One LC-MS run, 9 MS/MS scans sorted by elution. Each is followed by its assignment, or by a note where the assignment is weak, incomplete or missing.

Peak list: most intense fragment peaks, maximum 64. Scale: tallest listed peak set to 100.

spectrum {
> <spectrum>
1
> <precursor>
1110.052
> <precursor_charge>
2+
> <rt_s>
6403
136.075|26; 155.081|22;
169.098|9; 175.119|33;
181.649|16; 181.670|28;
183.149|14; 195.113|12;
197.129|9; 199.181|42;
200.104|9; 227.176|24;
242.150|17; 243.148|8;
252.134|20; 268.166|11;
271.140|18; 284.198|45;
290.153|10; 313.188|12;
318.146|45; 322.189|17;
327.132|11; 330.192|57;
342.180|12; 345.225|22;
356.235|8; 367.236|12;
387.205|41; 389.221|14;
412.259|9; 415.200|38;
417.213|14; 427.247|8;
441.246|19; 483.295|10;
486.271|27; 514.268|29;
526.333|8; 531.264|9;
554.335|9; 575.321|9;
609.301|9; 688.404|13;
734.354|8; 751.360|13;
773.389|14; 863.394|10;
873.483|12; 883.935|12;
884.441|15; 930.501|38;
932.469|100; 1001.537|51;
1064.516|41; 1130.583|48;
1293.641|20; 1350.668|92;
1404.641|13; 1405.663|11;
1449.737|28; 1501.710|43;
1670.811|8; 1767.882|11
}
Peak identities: 175.119 -> y1 +R; 322.189 -> y2 +F; 773.389 -> y7; 1064.516 -> y10 +GSF; 1404.641 -> y14; 1501.710 -> y15 +P; 751.360 -> y15 2+; 284.198 -> b3 +AVI; 412.259 -> b5 +GA; 483.295 -> b6 +A; 554.335 -> b7 +A; 1670.811 -> b19; 1767.882 -> b20 +P; 531.264 -> y4-NH3; 526.333 -> a7; 200.104 -> int GAA; 242.150 -> int IGA; 271.140 -> int GAAA; 313.188 -> int IGAA; 136.075 -> immonium Y
Proposed peptide: AVIGAAAYPPAGDGSFGPAPEFR as its M+1 isotope
Certainty: 99%
Matched intensity: 26%
Source protein: Glutathione S-transferase domain-containing protein (Rv2705c, O07206)
Protein's organism: Mycobacterium tuberculosis
Measured neutral mass: 2218.089 Da (M+1 peak)

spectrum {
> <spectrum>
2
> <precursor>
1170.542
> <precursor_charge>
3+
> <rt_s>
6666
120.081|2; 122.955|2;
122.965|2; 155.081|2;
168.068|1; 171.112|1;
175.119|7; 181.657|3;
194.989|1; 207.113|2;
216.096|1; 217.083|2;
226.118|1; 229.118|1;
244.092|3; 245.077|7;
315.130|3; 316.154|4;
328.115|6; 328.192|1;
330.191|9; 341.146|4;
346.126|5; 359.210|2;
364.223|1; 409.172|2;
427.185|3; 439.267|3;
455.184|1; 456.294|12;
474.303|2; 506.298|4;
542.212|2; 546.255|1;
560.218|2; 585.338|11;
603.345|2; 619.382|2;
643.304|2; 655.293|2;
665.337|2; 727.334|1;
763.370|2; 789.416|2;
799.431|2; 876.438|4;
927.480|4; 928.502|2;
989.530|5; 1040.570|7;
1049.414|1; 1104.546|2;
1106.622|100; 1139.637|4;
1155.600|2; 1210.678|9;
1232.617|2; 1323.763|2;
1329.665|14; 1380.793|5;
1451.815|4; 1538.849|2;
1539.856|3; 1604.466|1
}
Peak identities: 175.119 -> y1 +R; 474.303 -> y4 +LSV; 603.345 -> y5 +E; 789.416 -> y7 +GE; 876.438 -> y8 +S; 989.530 -> y9 +L; 1104.546 -> y10 +D; 1232.617 -> y12 +GA; 1329.665 -> y13 +P; 665.337 -> y13 2+; 244.092 -> b2 +NE; 315.130 -> b3 +A; 643.304 -> b7; 456.294 -> y4-H2O; 585.338 -> y5-H2O; 455.184 -> b5-H2O; 216.096 -> a2; 226.118 -> int PGA; 328.115 -> int ESE-H2O; 341.146 -> int PGAD; 346.126 -> int ESE; 120.081 -> immonium F
Proposed peptide: NEAASAVVDVDESESAESFELPGADLSGEELSVR as its M+1 isotope
Certainty: 90%
Matched intensity: 31%
Source protein: dUTPase (Rv2699c, I6YA17)
Protein's organism: Mycobacterium tuberculosis
Measured neutral mass: 3508.604 Da (M+1 peak)

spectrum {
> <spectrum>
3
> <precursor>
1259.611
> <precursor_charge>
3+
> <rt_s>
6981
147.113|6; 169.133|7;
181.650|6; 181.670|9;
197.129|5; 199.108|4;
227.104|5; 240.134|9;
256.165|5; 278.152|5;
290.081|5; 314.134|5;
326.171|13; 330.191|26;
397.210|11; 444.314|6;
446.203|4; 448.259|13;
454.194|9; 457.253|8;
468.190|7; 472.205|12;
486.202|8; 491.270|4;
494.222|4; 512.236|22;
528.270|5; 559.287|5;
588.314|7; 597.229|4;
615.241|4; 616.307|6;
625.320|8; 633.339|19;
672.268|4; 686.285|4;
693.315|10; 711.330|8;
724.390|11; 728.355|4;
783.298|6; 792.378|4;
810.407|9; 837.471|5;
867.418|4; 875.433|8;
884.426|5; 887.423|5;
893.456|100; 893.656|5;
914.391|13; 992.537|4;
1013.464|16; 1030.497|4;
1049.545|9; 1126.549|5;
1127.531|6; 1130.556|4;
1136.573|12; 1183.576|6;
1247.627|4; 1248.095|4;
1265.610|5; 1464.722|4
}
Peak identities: 147.113 -> y1 +K; 278.152 -> y2 +M; 448.259 -> y4 +GL; 633.339 -> y6 +GQ; 893.456 -> y8 +PY; 992.537 -> y9 +V; 1049.545 -> y10 +G; 1136.573 -> y11 +S; 1265.610 -> y12 +E; 1464.722 -> y14 +AQ; 290.081 -> b2 +EC[+57.0215]; 486.202 -> b4 +PV; 615.241 -> b5 +E; 686.285 -> b6 +A; 914.391 -> b8 +DL; 1013.464 -> b9 +V; 1126.549 -> b10 +I; 1183.576 -> b11 +G; 559.287 -> y5-NH3; 616.307 -> y6-NH3; 1247.627 -> y12-H2O; 468.190 -> b4-H2O; 597.229 -> b5-H2O; 783.298 -> b7-H2O; 169.133 -> int PV-CO; 197.129 -> int PV; 199.108 -> int TP; 227.104 -> int PE; 240.134 -> int PAA; 314.134 -> int PES; 326.171 -> int PVE; 397.210 -> int PVEA; 446.203 -> int PYGQ; 472.205 -> int PESGT; 512.236 -> int PVEAD; 625.320 -> int PVEADL
Proposed peptide: EC[+57.0215]PVEADLVIGVPESGTPAAVGYAQESGVPYGQGLMK as its M+1 isotope
Certainty: 98%
Matched intensity: 67%
Source protein: Amidophosphoribosyltransferase (purF, P9WHQ7)
Protein's organism: Mycobacterium tuberculosis
Measured neutral mass: 3775.811 Da (M+1 peak)

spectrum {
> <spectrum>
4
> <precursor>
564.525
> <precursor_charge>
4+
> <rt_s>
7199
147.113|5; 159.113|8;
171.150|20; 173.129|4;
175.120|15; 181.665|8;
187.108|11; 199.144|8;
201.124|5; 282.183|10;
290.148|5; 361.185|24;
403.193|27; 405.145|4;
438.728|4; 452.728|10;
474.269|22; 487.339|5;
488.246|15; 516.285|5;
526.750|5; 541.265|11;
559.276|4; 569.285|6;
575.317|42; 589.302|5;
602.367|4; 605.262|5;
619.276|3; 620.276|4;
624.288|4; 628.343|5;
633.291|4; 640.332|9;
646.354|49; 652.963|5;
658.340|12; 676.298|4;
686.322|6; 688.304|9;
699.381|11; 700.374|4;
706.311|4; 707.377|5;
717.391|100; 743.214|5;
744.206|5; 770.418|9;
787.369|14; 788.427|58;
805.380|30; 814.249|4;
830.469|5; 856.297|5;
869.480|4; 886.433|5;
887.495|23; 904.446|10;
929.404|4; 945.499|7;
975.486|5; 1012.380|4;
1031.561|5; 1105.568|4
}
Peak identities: 147.113 -> y1 +K; 487.339 -> y4 +LRA; 602.367 -> y5 +D; 717.391 -> y6 +D; 830.469 -> y7 +L; 945.499 -> y8 +D; 929.404 -> y16 2+; 652.963 -> y17 3+ +V; 199.144 -> b2 +VV; 201.124 -> y2-NH3; 699.381 -> y6-H2O; 700.374 -> y6-NH3; 171.150 -> a2
Proposed peptide: VVVVDC[+57.0215]HDNGDVDLDDLRAK as its M+1 isotope
Certainty: 90%
Matched intensity: 25%
Source protein: Probable glycine dehydrogenase (decarboxylating) (gcvP, P9WN53)
Protein's organism: Mycobacterium tuberculosis
Measured neutral mass: 2254.071 Da (M+1 peak)

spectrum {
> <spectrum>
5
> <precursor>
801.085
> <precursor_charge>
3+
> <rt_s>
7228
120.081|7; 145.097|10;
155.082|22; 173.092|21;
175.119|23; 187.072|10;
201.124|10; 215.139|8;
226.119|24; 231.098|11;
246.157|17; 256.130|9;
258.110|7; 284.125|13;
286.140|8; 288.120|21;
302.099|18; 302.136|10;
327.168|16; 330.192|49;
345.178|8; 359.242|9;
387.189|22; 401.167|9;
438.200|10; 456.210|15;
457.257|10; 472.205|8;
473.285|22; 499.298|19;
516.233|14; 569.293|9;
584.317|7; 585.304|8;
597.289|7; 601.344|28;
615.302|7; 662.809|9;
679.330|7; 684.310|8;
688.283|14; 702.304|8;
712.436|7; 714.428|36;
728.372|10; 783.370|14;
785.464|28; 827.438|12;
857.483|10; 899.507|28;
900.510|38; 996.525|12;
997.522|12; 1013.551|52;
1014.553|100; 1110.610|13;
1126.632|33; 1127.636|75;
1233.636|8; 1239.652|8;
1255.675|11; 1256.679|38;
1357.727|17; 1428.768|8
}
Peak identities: 175.119 -> y1 +R; 499.298 -> y4 +PNL; 728.372 -> y6 +ND; 827.438 -> y7 +V; 1013.551 -> y9 +SV; 1126.632 -> y10 +L; 1255.675 -> y11 +E; 597.289 -> y5-NH3; 996.525 -> y9-NH3; 997.522 -> y19-NH3 2+; 684.310 -> b7-NH3; 1014.553 -> y9 13C; 1127.636 -> y10 13C; 1256.679 -> y11 13C
Proposed peptide: SATEQLAVSLGSELSVVNDPNLR as its M+2 isotope
Certainty: 75%
Could also be: SATEQ[+0.9840]LAVSLGSELSVVNDPNLR as its M+1 isotope [5%]
The 1 Da shift has two readings: isotope or deamidation.
Source protein: Isoniazid-induced protein IniA (iniA, P9WJ99)
Protein's organism: Mycobacterium tuberculosis
Measured neutral mass: 2400.233 Da (M+2 peak)

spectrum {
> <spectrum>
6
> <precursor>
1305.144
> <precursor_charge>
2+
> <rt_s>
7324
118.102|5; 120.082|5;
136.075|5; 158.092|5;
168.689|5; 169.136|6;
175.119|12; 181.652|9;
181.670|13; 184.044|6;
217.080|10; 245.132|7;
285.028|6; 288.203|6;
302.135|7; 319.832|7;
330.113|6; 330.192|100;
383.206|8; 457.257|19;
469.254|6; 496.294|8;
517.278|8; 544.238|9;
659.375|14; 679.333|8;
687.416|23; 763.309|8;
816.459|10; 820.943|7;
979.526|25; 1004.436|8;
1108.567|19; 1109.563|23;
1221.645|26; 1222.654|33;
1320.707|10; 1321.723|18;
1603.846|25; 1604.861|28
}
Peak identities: 175.119 -> y1 +R; 288.203 -> y2 +I; 687.416 -> y7; 816.459 -> y8 +E; 979.526 -> y9 +Y; 1108.567 -> y10 +E; 1221.645 -> y11 +L; 1320.707 -> y12 +V; 1603.846 -> y14 +PW; 245.132 -> b2 +LM; 1004.436 -> b10; 158.092 -> y1-NH3; 302.135 -> int SVD; 383.206 -> int PWV; 496.294 -> int PWVL; 136.075 -> immonium Y; 1109.563 -> y10 13C; 1222.654 -> y11 13C; 1604.861 -> y14 13C
Proposed peptide: LMSESVDGGQPWVLEYEAGTAVIR as its M+2 isotope
Certainty: 90%
Matched intensity: 51%
Source protein: Uncharacterized protein (A4S10_01059, A0A066RVX7)
Protein's organism: Mycobacterium tuberculosis
Measured neutral mass: 2608.273 Da (M+2 peak)

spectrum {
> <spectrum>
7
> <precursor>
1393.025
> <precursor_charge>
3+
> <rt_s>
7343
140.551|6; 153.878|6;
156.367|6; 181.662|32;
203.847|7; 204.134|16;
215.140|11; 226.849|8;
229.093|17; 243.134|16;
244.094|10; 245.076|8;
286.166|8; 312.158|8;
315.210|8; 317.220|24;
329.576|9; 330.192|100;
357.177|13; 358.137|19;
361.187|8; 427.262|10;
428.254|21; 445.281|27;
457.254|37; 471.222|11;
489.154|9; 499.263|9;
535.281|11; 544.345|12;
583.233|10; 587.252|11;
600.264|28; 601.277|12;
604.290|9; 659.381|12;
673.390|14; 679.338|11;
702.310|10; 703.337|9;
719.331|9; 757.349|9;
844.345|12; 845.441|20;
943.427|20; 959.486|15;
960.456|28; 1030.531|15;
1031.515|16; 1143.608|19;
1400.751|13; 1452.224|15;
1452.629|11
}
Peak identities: 204.134 -> y2 +GK; 317.220 -> y3 +I; 445.281 -> y4 +Q; 544.345 -> y5 +V; 673.390 -> y6 +E; 845.441 -> y8 +GD; 959.486 -> y9 +N; 1030.531 -> y10 +A; 1143.608 -> y11 +L; 1400.751 -> y14 +SAV; 243.134 -> b2 +LE; 357.177 -> b3 +N; 471.222 -> b4 +N; 600.264 -> b5 +E; 960.456 -> b8 +FNV; 428.254 -> y4-NH3; 583.233 -> b5-NH3; 844.345 -> b7-NH3; 943.427 -> b8-NH3; 215.140 -> a2; 229.093 -> int NN; 244.094 -> int EN; 312.158 -> int PVD; 358.137 -> int ENN; 361.187 -> int FNV; 499.263 -> int VNRE
Proposed peptide: LENNEFNVVDVGSLNGTYVNREPVDSAVLANGDEVQIGK as its M+2 isotope
Certainty: 55%
Could also be: LENNEFNVVDVGSLN[+0.9840]GTYVNREPVDSAVLANGDEVQIGK as its M+1 isotope [30%]; LENNEFNVVDVGSLNGTYVN[+0.9840]REPVDSAVLANGDEVQIGK as its M+1 isotope [5%]
The 1 Da shift has two readings: isotope or deamidation.
Source protein: Glycogen accumulation regulator GarA (garA, P9WJA9)
Protein's organism: Mycobacterium tuberculosis
Measured neutral mass: 4176.053 Da (M+2 peak)

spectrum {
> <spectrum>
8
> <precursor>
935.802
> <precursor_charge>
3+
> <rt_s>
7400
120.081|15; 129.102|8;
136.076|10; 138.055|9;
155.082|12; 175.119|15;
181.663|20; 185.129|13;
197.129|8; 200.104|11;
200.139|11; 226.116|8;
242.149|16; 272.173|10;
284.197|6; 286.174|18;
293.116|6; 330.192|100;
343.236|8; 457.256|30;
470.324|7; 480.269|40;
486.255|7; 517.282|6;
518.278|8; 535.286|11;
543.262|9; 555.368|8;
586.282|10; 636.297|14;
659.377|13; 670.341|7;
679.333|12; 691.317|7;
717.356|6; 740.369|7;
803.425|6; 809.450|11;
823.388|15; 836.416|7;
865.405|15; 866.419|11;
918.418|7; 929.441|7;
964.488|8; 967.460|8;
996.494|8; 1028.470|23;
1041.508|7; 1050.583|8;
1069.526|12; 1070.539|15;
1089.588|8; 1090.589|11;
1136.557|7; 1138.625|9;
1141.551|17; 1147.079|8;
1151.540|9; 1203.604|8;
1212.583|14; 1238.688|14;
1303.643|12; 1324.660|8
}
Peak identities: 175.119 -> y1 +R; 636.297 -> y5; 865.405 -> y7 +TQ; 1028.470 -> y8 +Y; 1141.551 -> y9 +L; 1212.583 -> y10 +A; 200.104 -> b2 +AQ; 1069.526 -> b10; 740.369 -> b15 2+; 136.076 -> immonium Y
Proposed peptide: AQEAIEGDRVPGAANIALYTQGMC[+57.0215]LR as its M+1 isotope
Certainty: 85%
Matched intensity: 17%
Source protein: ESX-5 secretion system protein EccA5 (eccA5, P9WPI1)
Protein's organism: Mycobacterium tuberculosis
Measured neutral mass: 2804.384 Da (M+1 peak)

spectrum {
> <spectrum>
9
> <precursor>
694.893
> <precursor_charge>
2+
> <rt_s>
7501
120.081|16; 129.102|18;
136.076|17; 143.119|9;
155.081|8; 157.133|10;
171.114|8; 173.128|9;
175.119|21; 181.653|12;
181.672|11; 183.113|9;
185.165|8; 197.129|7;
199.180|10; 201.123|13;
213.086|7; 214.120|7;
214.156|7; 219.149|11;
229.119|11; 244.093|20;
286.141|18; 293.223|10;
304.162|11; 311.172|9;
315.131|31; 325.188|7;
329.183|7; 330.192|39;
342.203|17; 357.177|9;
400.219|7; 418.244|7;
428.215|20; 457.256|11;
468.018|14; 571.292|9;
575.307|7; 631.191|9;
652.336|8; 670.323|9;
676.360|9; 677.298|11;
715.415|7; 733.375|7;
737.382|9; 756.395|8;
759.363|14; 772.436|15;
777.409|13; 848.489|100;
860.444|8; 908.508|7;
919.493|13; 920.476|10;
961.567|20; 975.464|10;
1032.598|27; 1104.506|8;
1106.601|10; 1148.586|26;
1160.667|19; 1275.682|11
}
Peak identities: 848.489 -> y7; 961.567 -> y8 +L; 1032.598 -> y9 +A; 1160.667 -> y11 +GA; 1275.682 -> y12 +D; 229.119 -> b2 +ID; 286.141 -> b3 +G; 357.177 -> b4 +A; 428.215 -> b5 +A; 129.102 -> y1-H2O; 201.123 -> a2; 329.183 -> a4; 400.219 -> a5; 244.093 -> int DGA; 315.131 -> int DGAA
Proposed peptide: IDGAALPW[+3.9949]SLTLK
Certainty: 80%
Measured neutral mass: 1387.771 Da

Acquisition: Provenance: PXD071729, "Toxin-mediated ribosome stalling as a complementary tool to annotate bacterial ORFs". Derived from Mycobacterium tuberculosis H37Rv. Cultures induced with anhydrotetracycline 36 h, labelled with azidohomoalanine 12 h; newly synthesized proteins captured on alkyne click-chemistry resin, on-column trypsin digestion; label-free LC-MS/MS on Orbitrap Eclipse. Protease used: trypsin. These spectra were measured on Orbitrap Eclipse.